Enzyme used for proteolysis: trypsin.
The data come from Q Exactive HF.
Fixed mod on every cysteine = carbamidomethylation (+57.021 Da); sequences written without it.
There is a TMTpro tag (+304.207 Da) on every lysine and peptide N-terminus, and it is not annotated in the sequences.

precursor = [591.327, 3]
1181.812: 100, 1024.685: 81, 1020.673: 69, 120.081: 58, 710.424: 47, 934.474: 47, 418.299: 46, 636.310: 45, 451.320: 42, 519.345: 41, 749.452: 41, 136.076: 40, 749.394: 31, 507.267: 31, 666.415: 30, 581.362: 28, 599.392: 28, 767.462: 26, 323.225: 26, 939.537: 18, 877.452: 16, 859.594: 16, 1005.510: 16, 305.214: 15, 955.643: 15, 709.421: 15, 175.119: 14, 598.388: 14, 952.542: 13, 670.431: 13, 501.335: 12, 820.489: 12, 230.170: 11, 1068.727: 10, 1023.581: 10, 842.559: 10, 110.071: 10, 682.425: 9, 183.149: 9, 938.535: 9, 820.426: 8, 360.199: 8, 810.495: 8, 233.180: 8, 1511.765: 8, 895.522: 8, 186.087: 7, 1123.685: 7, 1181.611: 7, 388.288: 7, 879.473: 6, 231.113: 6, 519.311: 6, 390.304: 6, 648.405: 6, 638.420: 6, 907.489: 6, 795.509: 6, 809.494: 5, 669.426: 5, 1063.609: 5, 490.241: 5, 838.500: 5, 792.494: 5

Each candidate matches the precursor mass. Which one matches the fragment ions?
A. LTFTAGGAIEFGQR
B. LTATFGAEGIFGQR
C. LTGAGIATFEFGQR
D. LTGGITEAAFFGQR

LTFTAGGAIEFGQR, candidate A.

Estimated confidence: 99%
Ions assigned: imm(F) at 120.081 | y1 at 175.119 | internal GQ at 186.087 | whole tag at 305.214 | y3 at 360.199 | a1 at 390.304 | b1 at 418.299 | y4-17 at 490.241 | b2-18 at 501.335 | y4 at 507.267 | b2 at 519.345 | y5 at 636.310 | a3 at 638.420 | b3-18 at 648.405 | b3 at 666.415 | y6 at 749.394 | b4-18 at 749.452 | b4 at 767.462 | y7 at 820.426 | b5-18 at 820.489 | b5 at 838.500 | y8 at 877.452 | b6 at 895.522 | y9 at 934.474 | b7 at 952.542 | y10 at 1005.510 | b8 at 1023.581